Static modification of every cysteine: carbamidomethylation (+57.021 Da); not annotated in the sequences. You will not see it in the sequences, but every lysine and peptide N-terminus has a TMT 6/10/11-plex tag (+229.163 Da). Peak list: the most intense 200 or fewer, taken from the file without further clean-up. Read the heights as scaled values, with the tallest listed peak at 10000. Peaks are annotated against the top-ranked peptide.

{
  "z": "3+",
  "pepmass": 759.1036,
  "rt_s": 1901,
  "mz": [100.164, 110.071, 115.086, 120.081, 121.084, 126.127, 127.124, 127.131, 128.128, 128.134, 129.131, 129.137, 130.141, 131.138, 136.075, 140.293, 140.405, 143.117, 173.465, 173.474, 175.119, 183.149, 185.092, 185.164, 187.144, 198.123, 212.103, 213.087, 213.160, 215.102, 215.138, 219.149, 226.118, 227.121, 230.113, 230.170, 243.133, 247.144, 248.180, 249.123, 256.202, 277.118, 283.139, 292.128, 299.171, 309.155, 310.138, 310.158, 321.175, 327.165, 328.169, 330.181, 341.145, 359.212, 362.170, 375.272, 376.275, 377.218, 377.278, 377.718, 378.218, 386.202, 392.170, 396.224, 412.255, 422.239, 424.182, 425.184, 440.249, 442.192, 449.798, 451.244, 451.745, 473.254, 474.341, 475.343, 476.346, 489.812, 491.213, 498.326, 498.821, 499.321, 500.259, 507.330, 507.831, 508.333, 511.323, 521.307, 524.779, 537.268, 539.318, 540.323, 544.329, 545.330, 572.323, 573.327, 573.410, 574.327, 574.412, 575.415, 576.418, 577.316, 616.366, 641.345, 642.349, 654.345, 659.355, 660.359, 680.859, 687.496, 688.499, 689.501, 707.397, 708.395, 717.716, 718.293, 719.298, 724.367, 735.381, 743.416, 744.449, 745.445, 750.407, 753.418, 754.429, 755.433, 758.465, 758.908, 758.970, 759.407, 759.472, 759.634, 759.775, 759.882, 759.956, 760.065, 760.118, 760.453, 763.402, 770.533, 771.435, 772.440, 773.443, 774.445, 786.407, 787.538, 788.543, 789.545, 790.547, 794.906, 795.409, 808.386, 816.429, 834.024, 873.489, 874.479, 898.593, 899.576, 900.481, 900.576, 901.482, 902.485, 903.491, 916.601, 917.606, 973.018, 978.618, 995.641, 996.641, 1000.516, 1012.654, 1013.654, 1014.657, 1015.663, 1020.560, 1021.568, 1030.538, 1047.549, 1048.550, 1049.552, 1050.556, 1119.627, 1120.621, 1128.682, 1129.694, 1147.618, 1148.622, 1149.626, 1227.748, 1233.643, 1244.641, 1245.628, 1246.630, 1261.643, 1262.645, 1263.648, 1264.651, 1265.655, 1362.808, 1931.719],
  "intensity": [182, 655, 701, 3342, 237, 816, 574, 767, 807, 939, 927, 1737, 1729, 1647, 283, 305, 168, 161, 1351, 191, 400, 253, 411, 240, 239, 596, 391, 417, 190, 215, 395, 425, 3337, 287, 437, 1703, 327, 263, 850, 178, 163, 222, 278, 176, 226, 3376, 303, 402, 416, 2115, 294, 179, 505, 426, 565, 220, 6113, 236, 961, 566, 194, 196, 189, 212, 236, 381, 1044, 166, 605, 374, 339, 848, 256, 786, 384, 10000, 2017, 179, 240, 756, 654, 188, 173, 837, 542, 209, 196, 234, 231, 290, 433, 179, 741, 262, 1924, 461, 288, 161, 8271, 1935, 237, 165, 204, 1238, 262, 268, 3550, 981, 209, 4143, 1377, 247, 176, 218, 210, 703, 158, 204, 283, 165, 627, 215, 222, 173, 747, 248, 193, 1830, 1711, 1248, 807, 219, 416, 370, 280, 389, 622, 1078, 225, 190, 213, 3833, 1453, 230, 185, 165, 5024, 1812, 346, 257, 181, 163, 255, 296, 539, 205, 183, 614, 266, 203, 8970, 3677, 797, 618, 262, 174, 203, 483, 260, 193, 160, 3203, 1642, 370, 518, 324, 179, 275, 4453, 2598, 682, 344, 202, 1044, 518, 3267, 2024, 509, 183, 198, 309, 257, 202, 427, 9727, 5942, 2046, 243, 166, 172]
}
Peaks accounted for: F immonium 120.081, F immonium isotope 121.084, reporter ion 126.127, reporter ion 127.124, reporter ion 127.131, reporter ion 128.128, reporter ion 128.134, reporter ion 129.131, reporter ion 129.137, reporter ion 130.141, reporter ion 131.138, int(DP-CO) 185.092, int(LV-CO) 185.164, int(TL-CO) 187.144, int(PQ-CO) 198.123, int(QT-H2O) 212.103, int(DP) 213.087, int(LV) 213.160, int(VD) 215.102, int(TL) 215.138, int(FV-CO) 219.149, int(PQ) 226.118, int(PQ) isotope 227.121, int(QT) 230.113, tag ion 230.170, int(IE) 243.133, int(FV) 247.144, int(EF-CO) 249.123, int(EF) 277.118, int(PQT-H2O) 309.155, int(PQT-H2O) isotope 310.158, int(PQT) 327.165, int(PQT) isotope 328.169, int(DPQ) 341.145, b1 359.212, int(FVD) 362.170, y1 376.275, y1 isotope 377.278, int(PQTL) 440.249, int(DPQT) 442.192, y6-H2O++ 449.798, b2 473.254, y2 475.343, y2 isotope 476.346, int(EFVD) 491.213, y7-H2O++ 498.326, y7-NH3++ 498.821, y7-NH3++ isotope 499.321, y7++ 507.330, y7++ isotope 507.831, y7++ 2nd isotope 508.333, int(PQTLV) 539.318, int(PQTLV) isotope 540.323, a3 544.329, a3 isotope 545.330, b3 572.323, b3 isotope 573.327, b3 2nd isotope 574.327, y3 574.412, y3 isotope 575.415, y3 2nd isotope 576.418, b4-H2O 641.345, b4-H2O isotope 642.349, b4 659.355, b4 isotope 660.359, y4 687.496, y4 isotope 688.499, y4 2nd isotope 689.501, a5 744.449, b5-H2O 754.429, b5-H2O isotope 755.433, y5-H2O 770.533, b5 772.440, b5 isotope 773.443, b5 2nd isotope 774.445, y5 788.543, y5 isotope 789.545, y5 2nd isotope 790.547, a6 873.489, y6-H2O 898.593, y6-NH3 899.576, y6-NH3 isotope 900.576, b6 901.482, b6 isotope 902.485, b6 2nd isotope 903.491, y6 916.601, y6 isotope 917.606, y7-H2O 995.641, y7-H2O isotope 996.641, y7 1013.654, y7 isotope 1014.657, y7 2nd isotope 1015.663, a7 1020.560, a7 isotope 1021.568, b7-H2O 1030.538, b7 1048.550, b7 isotope 1049.552, b7 2nd isotope 1050.556, a8 1119.627, a8 isotope 1120.621, y8 1128.682, y8 isotope 1129.694, b8 1147.618, b8 isotope 1148.622, b8 2nd isotope 1149.626, y9 1227.748, b9-H2O 1244.641, b9-NH3 1245.628, b9-NH3 isotope 1246.630, b9 1262.645, b9 isotope 1263.648, b9 2nd isotope 1264.651, b9 3rd isotope 1265.655
Rank 1: ENVSIEFVDPQTLVVK
Conf.: confident
Modifications: only the fixed ones
Formula: C98[13C]8H173N21[15N]2O31
Calculated mass: 2274.2877 Da
Precursor error: +0.6 ppm
Intensity explained: 83%
Bond coverage: 15 of 15
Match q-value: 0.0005
Species: Chaetomium thermophilum

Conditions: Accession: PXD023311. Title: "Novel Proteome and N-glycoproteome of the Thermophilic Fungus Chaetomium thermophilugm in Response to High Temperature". The sample under study is from Thermochaetoides thermophila. Experimental condition: strain: CGMCC 3.17990; material: mycelium; medium: CCM medium; time: 3 days growth; temperature: 30, 50 and 55 °C mixed in one TMT set; fraction: 2. Enzyme: trypsin. Recorded with HCD fragmentation (instrument: Q Exactive Plus).